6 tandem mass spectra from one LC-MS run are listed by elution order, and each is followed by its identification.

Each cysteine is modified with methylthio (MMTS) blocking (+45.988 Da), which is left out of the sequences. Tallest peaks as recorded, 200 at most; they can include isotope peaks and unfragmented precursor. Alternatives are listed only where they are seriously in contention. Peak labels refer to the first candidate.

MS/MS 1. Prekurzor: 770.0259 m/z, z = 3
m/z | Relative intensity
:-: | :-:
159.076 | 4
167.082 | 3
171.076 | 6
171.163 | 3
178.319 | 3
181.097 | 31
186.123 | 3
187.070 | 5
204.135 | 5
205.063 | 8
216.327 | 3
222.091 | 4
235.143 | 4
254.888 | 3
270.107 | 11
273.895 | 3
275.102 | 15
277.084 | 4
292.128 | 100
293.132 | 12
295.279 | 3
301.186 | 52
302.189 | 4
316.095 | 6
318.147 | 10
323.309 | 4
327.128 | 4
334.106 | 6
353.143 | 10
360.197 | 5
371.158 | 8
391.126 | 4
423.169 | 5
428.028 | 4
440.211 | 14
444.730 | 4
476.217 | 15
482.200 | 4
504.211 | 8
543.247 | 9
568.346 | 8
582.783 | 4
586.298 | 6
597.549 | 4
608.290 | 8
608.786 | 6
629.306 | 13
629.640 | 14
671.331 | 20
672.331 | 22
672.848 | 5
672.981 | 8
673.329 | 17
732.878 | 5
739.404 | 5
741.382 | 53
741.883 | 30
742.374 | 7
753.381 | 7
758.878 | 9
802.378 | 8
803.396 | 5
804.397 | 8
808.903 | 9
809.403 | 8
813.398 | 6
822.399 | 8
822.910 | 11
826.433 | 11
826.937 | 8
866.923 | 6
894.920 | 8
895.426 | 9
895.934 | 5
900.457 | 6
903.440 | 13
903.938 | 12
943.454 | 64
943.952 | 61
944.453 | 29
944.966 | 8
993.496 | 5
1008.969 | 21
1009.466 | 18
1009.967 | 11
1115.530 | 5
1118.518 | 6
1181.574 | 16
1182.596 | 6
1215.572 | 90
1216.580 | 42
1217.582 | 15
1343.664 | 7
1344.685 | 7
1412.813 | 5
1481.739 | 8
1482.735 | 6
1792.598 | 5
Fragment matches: y3 360.20, y5 586.30, y11 1118.52, y12 1215.57, y12^2 608.29, y13 1343.66, y13^2 672.33, y16^2 808.90, y18^2 894.92, y19^2 943.45, y19^3 629.31, y20^2 1008.97, y20^3 672.98, b2 292.13, b3 423.17, b2-NH3 275.10, int PGD 270.11, int TAK 301.19, b2 isotope 293.13, int TAK isotope 302.19, y12^2 isotope 608.79, y19^3 isotope 629.64, y16^2 isotope 809.40, y18^2 isotope 895.43, y18^2 2nd isotope 895.93, y19^2 isotope 943.95, y19^2 2nd isotope 944.45, y20^2 isotope 1009.47, y20^2 2nd isotope 1009.97, y12 isotope 1216.58, y12 2nd isotope 1217.58
Best match: YQMPGDTTAKPGPGAYSPENAR 90%

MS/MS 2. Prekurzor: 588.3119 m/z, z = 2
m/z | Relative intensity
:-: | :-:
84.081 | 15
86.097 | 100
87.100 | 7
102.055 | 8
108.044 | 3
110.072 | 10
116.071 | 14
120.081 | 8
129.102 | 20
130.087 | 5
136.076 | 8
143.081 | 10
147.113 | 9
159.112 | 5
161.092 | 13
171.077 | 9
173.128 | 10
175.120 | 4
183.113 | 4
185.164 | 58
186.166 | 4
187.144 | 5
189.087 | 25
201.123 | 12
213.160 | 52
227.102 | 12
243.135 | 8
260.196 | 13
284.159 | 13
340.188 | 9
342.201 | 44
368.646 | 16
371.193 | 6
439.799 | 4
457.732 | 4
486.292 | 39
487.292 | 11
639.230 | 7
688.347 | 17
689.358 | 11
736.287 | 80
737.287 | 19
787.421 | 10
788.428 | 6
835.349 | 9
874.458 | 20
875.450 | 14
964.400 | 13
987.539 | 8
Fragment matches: y1 147.11, y2 260.20, y4 486.29, y6 688.35, y7 787.42, y8 874.46, y9 987.54, b2 189.09, y1-H2O 129.10, y1-NH3 130.09, b2-H2O 171.08, b3-H2O 284.16, b4-H2O 371.19, a2 161.09, int PEL 340.19, imm. K-NH3 84.08, imm. L/I 86.10, imm. E 102.06, imm. L/I isotope 87.10, y4 isotope 487.29, y7 isotope 788.43
Best match: STLSVSDPELK 99%
Further peaks fit a co-eluting peptide: VIEVPSGGGGCR (2+, m/z 588.78): y1 175.12, b2 213.16, b3 342.20, y7 639.23, y8 736.29, y9 835.35, y10 964.40

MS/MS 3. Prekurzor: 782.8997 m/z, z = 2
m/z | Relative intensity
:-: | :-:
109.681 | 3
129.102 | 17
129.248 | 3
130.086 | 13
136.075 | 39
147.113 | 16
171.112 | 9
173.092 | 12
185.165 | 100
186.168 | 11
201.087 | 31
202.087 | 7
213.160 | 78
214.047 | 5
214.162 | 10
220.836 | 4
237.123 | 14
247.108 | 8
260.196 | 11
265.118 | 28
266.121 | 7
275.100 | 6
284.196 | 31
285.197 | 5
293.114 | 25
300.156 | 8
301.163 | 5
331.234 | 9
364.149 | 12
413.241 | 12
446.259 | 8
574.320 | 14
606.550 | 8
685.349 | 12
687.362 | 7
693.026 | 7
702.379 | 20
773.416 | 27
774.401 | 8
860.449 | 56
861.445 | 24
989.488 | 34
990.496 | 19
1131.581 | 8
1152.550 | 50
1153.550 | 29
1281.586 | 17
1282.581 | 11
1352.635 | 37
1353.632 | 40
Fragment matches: y1 147.11, y2 260.20, y3 331.23, y4 446.26, y5 574.32, y6 702.38, y7 773.42, y8 860.45, y9 989.49, y10 1152.55, y11 1281.59, y12 1352.64, b2 213.16, b3 284.20, b4 413.24, y1-H2O 129.10, y1-NH3 130.09, y6-NH3 685.35, a2 185.17, int VA 171.11, int AE-CO 173.09, int AE 201.09, int EY-CO 265.12, int EY-H2O 275.10, int EY 293.11, int VAE 300.16, int AEY 364.15, imm. Y 136.08, a2 isotope 186.17, b2 isotope 214.16, int EY-CO isotope 266.12, b3 isotope 285.20, y9 isotope 990.50, y10 isotope 1153.55, y11 isotope 1282.58, y12 isotope 1353.63
Best match: LVAEYESAQQDALK 99%

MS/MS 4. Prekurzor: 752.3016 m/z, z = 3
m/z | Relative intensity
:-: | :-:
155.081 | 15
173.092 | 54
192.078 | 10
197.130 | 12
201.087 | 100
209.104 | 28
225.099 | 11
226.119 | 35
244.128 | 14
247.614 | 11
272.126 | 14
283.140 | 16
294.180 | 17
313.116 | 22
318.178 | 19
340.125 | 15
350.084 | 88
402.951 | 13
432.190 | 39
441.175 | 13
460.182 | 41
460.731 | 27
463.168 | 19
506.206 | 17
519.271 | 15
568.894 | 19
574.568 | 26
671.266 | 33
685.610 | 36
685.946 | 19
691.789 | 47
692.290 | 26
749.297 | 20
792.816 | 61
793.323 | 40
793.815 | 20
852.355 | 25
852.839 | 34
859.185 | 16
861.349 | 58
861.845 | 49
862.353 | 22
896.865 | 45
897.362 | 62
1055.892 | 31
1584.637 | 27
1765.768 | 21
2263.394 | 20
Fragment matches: y3 318.18, y8^2 460.73, y12^2 691.79, y13^2 749.30, y14 1584.64, y14^2 792.82, y15^2 861.35, y16^2 896.87, y18^3 685.61, b2 201.09, b3 350.08, b4 463.17, b6 671.27, y2-NH3 244.13, y15-NH3^2 852.84, a2 173.09, int AH 209.10, int HS 225.10, int HSD 340.13, y18^3 isotope 685.95, y12^2 isotope 692.29, y14^2 isotope 793.32, y15^2 isotope 861.85, y15^2 2nd isotope 862.35, y16^2 isotope 897.36
Best match: AECLAHSDCPTDRPSCLGNK 90%

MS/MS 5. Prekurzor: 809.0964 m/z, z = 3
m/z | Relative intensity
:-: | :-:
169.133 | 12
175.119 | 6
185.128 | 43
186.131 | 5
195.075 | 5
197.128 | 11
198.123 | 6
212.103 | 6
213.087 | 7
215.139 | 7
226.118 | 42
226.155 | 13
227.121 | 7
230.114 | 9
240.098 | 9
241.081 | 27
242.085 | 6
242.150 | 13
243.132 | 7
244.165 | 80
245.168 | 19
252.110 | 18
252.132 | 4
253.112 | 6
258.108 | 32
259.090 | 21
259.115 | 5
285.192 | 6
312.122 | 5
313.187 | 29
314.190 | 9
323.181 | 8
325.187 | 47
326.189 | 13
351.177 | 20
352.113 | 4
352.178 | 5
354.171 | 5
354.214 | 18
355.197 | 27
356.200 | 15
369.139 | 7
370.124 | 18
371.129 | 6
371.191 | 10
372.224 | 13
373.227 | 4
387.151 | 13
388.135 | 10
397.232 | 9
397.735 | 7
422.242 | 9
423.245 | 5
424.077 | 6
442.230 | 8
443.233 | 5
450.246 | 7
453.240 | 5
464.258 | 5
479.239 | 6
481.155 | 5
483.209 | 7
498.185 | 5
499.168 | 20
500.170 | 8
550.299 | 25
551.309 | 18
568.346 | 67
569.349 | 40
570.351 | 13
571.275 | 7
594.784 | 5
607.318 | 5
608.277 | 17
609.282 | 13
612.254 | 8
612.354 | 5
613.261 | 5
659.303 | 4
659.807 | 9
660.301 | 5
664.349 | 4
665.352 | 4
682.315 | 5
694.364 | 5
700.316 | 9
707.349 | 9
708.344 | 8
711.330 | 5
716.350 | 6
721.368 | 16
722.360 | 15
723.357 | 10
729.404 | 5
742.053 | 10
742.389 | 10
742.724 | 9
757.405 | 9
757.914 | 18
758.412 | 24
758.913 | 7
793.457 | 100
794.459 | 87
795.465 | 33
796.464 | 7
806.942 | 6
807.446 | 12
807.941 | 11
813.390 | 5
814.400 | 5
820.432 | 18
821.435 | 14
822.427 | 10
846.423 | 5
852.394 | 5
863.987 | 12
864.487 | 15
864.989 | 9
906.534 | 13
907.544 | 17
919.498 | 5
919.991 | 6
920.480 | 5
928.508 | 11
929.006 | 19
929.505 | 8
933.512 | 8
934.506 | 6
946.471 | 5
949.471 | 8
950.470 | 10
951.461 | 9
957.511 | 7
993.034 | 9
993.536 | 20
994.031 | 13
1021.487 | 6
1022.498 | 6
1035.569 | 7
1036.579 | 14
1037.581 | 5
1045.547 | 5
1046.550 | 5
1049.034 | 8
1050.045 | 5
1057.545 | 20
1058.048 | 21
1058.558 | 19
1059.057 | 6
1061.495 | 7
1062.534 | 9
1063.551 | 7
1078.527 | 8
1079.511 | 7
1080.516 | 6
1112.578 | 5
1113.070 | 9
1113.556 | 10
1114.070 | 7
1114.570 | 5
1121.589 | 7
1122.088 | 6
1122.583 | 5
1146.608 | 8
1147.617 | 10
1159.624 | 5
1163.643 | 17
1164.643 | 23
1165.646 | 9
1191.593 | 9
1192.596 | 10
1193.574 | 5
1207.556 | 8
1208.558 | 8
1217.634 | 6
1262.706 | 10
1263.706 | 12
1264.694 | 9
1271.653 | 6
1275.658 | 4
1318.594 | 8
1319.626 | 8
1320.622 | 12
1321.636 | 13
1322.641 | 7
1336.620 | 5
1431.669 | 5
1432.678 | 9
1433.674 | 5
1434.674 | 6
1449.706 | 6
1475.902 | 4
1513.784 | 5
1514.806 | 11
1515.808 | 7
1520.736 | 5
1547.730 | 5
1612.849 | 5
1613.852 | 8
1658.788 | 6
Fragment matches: y2 244.17, y3 372.22, y5 568.35, y7 793.46, y7^2 397.23, y8 906.53, y10 1163.64, y11 1262.71, y14^2 757.41, y15^2 806.94, b2 185.13, b3 313.19, b4 442.23, b5 571.28, b6 700.32, b7 813.39, y2-H2O 226.16, y3-H2O 354.21, y3-NH3 355.20, y10-NH3 1146.61, y17-NH3^2 919.50, a3 285.19, int GGH 252.11, int QPV 325.19, int VGGH 351.18, int QEE-H2O 369.14, int EEE-H2O 370.12, int LQE 371.19, int QEE 387.15, int EEE 388.14, int PQPV 422.24, int PQPVQ 550.30, b2 isotope 186.13, y2 isotope 245.17, int GGH isotope 253.11, b3 isotope 314.19, int QPV isotope 326.19, int VGGH isotope 352.18, int EEE-H2O isotope 371.13, y3 isotope 373.23, y7^2 isotope 397.74, int PQPV isotope 423.25, b4 isotope 443.23, y5 isotope 569.35, y5 2nd isotope 570.35, y7 isotope 794.46, y7 2nd isotope 795.47, y7 3rd isotope 796.46, b7 isotope 814.40, y10-NH3 isotope 1147.62, y10 isotope 1164.64, y10 2nd isotope 1165.65, y11 isotope 1263.71
Best match: ALQEEELVGGHVQEIPQPVQPK 99%

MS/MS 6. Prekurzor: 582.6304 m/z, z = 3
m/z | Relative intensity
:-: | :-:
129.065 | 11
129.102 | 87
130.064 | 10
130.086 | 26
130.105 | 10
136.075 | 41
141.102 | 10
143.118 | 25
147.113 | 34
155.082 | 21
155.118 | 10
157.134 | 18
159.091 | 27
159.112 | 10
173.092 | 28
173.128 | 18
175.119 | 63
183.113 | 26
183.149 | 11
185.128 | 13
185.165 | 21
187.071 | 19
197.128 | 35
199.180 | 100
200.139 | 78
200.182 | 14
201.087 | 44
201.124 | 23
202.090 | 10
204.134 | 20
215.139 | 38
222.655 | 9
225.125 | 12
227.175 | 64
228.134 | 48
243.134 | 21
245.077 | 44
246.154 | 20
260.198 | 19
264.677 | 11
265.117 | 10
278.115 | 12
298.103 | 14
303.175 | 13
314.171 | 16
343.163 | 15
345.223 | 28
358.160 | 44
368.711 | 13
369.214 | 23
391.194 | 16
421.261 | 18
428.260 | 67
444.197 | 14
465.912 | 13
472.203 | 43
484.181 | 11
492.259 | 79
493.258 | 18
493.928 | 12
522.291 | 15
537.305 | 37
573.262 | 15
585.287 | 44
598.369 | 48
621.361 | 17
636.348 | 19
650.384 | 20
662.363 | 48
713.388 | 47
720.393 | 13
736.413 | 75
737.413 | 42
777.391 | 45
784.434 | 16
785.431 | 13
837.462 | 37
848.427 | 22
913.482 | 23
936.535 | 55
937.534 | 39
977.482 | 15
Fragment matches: y1 175.12, y2 246.15, y3 345.22, y4 492.26, y5^2 303.18, y6 662.36, y7 777.39, y8 848.43, b2 228.13, b3 343.16, b4 472.20, b5 585.29, y4-CH4SO 428.26, y6-CH4SO 598.37, y7-CH4SO 713.39, y8-CH4SO 784.43, a2 200.14, int IAE 314.17, int LDE 358.16, y4 isotope 493.26, y8-CH4SO isotope 785.43
Best match: NLDEIIAEADGIM[+15.9949]VAR 99%

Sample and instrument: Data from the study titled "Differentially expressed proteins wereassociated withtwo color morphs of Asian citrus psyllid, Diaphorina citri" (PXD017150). Derived from Diaphorina citri. Peptides were produced with trypsin as the protease. The instrument used was Q Exactive.